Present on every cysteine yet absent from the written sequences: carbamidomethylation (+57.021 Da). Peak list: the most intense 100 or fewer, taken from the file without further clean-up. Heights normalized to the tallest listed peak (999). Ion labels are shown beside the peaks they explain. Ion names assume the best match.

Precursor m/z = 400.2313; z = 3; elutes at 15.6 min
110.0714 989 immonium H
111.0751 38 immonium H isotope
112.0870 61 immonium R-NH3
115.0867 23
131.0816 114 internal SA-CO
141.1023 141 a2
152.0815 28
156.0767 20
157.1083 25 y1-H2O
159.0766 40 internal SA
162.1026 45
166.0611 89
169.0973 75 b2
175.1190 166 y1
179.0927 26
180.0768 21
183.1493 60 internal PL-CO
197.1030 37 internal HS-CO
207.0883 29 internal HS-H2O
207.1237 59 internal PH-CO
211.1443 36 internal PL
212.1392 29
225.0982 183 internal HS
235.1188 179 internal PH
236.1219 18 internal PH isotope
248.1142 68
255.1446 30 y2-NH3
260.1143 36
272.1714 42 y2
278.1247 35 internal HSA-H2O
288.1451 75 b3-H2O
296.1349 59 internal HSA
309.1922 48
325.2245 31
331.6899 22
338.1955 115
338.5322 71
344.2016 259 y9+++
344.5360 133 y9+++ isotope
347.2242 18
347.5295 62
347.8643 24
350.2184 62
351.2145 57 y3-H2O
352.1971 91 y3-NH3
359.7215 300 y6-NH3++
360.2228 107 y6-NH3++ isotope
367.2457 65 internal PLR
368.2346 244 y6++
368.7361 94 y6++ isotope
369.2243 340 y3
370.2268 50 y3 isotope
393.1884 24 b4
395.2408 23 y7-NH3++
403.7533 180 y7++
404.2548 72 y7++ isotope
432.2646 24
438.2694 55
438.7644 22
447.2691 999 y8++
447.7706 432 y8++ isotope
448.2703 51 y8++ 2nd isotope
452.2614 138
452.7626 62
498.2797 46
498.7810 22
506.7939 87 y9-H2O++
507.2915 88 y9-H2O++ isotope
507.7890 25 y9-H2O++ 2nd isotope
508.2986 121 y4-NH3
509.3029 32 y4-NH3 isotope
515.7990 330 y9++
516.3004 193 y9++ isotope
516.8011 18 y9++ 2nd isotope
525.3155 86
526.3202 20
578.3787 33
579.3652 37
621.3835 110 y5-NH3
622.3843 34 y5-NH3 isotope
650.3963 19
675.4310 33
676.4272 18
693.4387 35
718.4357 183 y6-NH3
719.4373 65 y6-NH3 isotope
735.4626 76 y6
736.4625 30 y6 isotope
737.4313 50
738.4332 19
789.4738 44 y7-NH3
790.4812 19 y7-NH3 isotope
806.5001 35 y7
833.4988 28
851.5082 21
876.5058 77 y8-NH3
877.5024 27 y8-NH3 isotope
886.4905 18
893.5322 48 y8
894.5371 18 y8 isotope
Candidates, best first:
* APHSAPLRPPR [confident, 99%]
PTMs: none
Elemental formula: C53H87N19O13
Bonds covered: 7 of 10
Precursor neutral mass: 1197.672 Da
Order not fixed by the main ion series: A1-P2, P6-R8

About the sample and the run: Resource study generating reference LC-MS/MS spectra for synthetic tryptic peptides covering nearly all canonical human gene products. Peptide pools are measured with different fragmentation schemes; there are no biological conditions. Recorded for this sample: run type: standard. Precursor fragmentation: HCD. The sample consists of synthetic peptides.